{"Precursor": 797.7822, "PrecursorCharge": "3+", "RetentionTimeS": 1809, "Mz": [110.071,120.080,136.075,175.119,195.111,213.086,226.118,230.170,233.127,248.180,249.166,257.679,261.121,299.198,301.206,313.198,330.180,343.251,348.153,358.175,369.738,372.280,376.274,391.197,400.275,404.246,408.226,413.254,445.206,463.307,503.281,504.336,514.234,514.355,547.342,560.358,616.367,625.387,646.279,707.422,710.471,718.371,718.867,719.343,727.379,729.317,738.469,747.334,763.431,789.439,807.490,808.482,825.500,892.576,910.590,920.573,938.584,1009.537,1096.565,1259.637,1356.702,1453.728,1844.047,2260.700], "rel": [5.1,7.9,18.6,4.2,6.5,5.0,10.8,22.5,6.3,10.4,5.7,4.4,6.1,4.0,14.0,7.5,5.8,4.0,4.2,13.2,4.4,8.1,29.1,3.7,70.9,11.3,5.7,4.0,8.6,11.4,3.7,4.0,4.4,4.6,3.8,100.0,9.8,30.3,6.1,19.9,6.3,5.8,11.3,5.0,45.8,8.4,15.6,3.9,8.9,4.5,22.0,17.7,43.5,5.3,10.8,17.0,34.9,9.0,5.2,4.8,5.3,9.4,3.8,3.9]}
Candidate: [+229.1629]-AVPQISLPPYSSNTFPSK[+229.1629], 0.99
Mods: a TMT 6/10/11-plex tag on the N-terminus and a TMT 6/10/11-plex tag on K18 | Calculated mass: 2390.3251 Da | Mass error: -0.2 ppm | Explained intensity: 81% | Bond coverage: 15 of 17 | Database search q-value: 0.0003 | Neutral mass: 2390.325 Da
Assigned peaks: 560.358 y3, 400.275 b2, 727.379 y11^2, 825.500 b6, 938.584 b7, 625.387 b4, 376.274 y1, 230.170 cleaved tag, 807.490 b6-H2O, 707.422 y4, 136.075 Y immonium, 808.482 y5, 920.573 b7-H2O, 738.469 b5, 301.206 b1, 358.175 PPY internal, 463.307 y2, 718.867 y11-NH3^2, 910.590 a7, 226.118 PQ internal, 1453.728 y11, 1009.537 y7, 445.206 PPYS internal, 372.280 a2, 120.080 F immonium, 195.111 PP internal, 233.127 PY-CO internal, 710.471 a5, 646.279 PPYSSN internal, 261.121 PY internal, 718.371 y11-H2O^2, 1356.702 y10, 1096.565 y8, 1259.637 y9, 348.153 PYS internal

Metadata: Sample species: Gallus gallus. Recorded for this sample: strain: specific-pathogen-free chicken; material: bursa of Fabricius; fraction: 5. Cleaved with trypsin. Fragment spectra were generated by HCD and measured on Q Exactive Plus.